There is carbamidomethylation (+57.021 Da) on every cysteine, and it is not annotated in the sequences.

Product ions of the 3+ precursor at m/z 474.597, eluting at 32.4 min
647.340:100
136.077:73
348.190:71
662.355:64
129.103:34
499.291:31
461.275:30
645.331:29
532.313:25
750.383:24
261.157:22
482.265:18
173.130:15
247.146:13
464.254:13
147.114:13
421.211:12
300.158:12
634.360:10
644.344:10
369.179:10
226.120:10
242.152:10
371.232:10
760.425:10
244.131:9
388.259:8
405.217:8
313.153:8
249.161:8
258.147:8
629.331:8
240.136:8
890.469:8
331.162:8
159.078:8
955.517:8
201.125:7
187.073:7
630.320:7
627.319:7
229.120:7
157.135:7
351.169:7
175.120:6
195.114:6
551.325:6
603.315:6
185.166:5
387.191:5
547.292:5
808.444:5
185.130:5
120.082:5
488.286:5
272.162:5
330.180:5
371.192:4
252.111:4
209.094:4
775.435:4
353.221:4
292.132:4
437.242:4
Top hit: KELQYIDAISNK - very strong
Mods: none; Chemical formula: C63H104N16O21; Backbone bonds with an ion: 10 of 11; Source protein: BAR/IMD domain-containing adapter protein 2 (BAIAP2, Q9UQB8); Protein positions: 160-171; Taxon: Homo sapiens; Residues the ladder does not order: K1-E2
What each peak is: 647.340: y6, 136.077: imm. Y, 348.190: y3, 662.355: b5, 129.103: y1-18, 499.291: b4, 461.275: y4, 645.331: b5-17, 532.313: y5, 261.157: y2, 482.265: b4-17, 173.130: int IS-28, 147.114: y1, 300.158: int IDA, 634.360: a5, 644.344: b5-18, 242.152: int LQ, 371.232: b3, 760.425: y7, 244.131: y2-17, 405.217: int LQY, 258.147: b2, 629.331: y6-18, 240.136: b2-18, 890.469: b7, 331.162: y3-17, 159.078: int DA-28, 201.125: int IS, 187.073: int DA, 630.320: y6-17, 229.120: int ID, 157.135: int AI-28, 387.191: int DAIS, 185.130: int AI, 272.162: int AIS, 330.180: y3-18, 775.435: b6, 353.221: b3-18, 292.132: int QY

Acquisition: The sample derives from Homo sapiens. Dissociation method: HCD.